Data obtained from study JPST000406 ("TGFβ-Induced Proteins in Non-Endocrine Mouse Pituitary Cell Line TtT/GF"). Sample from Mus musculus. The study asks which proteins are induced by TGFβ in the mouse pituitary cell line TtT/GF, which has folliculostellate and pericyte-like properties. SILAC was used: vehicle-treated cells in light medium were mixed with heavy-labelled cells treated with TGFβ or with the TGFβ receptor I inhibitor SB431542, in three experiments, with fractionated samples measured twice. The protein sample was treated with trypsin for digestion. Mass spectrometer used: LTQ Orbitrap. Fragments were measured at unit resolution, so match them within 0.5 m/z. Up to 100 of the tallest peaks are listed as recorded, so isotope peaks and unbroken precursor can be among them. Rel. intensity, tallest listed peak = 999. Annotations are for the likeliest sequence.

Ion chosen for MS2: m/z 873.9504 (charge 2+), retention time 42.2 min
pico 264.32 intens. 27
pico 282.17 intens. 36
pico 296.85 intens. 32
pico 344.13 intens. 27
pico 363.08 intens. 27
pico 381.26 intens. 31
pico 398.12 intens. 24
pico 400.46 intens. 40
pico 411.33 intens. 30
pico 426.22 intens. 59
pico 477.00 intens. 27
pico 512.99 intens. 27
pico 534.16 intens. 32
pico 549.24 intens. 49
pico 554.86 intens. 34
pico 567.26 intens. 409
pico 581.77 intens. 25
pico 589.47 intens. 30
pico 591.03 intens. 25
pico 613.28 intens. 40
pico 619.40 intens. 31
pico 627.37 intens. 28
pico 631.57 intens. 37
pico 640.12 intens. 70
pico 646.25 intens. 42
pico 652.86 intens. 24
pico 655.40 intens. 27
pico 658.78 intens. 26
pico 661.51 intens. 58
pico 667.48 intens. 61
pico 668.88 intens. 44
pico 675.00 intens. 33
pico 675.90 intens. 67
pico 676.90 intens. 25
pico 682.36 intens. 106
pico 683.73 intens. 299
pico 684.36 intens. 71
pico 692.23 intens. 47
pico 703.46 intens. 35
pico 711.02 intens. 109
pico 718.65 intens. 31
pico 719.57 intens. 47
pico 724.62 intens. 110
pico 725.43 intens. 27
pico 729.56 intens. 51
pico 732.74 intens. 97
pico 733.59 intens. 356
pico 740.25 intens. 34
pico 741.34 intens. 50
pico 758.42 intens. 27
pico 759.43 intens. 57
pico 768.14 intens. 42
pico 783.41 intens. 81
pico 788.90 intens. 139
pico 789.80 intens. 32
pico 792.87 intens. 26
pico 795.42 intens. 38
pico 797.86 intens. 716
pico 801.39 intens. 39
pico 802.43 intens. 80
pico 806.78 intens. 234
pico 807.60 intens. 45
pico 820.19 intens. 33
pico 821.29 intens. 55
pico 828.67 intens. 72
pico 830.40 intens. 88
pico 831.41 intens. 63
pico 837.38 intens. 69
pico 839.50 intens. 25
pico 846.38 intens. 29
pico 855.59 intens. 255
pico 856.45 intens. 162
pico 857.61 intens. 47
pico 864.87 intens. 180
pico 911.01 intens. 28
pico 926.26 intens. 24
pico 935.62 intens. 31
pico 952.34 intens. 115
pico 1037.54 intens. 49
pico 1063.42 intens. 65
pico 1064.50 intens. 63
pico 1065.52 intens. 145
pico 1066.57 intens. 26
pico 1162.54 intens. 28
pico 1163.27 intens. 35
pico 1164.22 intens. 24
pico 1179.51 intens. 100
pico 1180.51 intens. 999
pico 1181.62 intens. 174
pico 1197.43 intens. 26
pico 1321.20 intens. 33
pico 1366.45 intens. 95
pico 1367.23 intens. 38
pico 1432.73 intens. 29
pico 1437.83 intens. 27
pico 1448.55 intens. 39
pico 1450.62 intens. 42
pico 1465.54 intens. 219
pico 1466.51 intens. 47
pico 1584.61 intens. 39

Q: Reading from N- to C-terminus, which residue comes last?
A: K, lysine.

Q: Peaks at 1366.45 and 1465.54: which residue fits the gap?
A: The residue matching the gap of 99.09 is valine (V), residue mass 99.07.

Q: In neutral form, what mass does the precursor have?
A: Subtract 1.00728 from the m/z and multiply the result by 2: 1745.886 Da.

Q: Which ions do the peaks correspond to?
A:
  282.17 y2+
  363.08 y3-H2O+
  381.26 y3+
  426.22 b3+
  549.24 y4-H2O+
  567.26 y4+
  682.36 y5+
  683.73 b10++
  684.36 b5+
  733.59 b11++
  788.90 b12-H2O++
  795.42 y6+
  797.86 b12++
  821.29 b6+
  864.87 p-H2O++
  952.34 b7+
  1063.42 y8+
  1065.52 b8+
  1066.57 b8+ M+1
  1162.54 b9-H2O+
  1180.51 b9+
  1181.62 b9+ M+1
  1366.45 b10+
  1448.55 b11-NH3+
  1450.62 y11+
  1465.54 b11+
  1466.51 b11+ M+1
  1584.61 y12+

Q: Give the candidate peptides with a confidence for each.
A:
  R(+6)K(+6)EEEHMIDWVEK(+6), 99%

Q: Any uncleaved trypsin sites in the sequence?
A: No site was missed.

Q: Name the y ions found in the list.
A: y2, y3, y4, y5, y6, y8, y11 and y12.